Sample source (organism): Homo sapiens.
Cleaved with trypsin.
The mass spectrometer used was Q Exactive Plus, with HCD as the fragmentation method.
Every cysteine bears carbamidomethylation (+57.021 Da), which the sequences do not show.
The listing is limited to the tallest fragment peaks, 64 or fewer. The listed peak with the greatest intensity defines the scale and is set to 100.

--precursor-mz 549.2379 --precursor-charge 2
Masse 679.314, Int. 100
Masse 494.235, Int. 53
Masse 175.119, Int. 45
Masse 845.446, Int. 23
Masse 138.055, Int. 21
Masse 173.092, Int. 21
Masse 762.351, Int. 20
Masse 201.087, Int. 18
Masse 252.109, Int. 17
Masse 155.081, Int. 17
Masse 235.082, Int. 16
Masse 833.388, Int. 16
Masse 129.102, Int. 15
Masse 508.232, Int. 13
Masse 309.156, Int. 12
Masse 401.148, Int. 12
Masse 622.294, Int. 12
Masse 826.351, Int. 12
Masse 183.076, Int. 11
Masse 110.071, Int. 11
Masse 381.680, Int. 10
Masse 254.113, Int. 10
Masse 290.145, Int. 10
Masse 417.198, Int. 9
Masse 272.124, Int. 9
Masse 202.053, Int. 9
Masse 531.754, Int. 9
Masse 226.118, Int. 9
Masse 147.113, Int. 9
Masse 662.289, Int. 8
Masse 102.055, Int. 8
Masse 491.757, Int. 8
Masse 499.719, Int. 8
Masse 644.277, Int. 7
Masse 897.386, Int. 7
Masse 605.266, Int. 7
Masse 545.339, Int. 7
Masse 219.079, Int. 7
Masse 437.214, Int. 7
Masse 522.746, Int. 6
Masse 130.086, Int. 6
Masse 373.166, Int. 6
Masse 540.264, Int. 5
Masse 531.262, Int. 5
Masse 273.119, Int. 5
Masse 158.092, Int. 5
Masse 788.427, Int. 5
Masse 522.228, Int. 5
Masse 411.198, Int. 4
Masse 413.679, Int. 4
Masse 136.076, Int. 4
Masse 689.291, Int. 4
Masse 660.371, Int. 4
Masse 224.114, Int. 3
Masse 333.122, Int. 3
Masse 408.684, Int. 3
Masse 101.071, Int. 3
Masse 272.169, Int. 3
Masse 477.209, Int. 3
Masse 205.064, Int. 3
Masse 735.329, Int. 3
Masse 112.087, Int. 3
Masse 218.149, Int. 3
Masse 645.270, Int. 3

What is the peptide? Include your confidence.
#1 EAAM(ox)GQGFDR (confidence 0.99)

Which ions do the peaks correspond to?
y1 (175.119); y2 (290.145); y3 (437.214); y4 (494.235); y5 (622.294); y6 (679.314); y7 (826.351); y7^2 (413.679); y8 (897.386); b2 (201.087); b3 (272.124); y1-NH3 (158.092); y2-NH3 (273.119); y4-NH3 (477.209); y5-NH3 (605.266); y6-NH3 (662.289); y7-CH4SO (762.351); y7-CH4SO^2 (381.680); y8-CH4SO (833.388); b2-H2O (183.076); b3-H2O (254.113); b4-H2O (401.148); a1 (102.055); a2 (173.092); internal M(ox)G (205.064); internal AM(ox) (219.079); internal M(ox)GQ (333.122); Q immonium (101.071); R-NH3 immonium (112.087)
Another precursor seems to contribute: NHGQDSLAVR, charge 2, m/z 548.78; its peaks: b2 (252.109); y5 (545.339); y6 (660.371); y7 (788.427); y8 (845.446)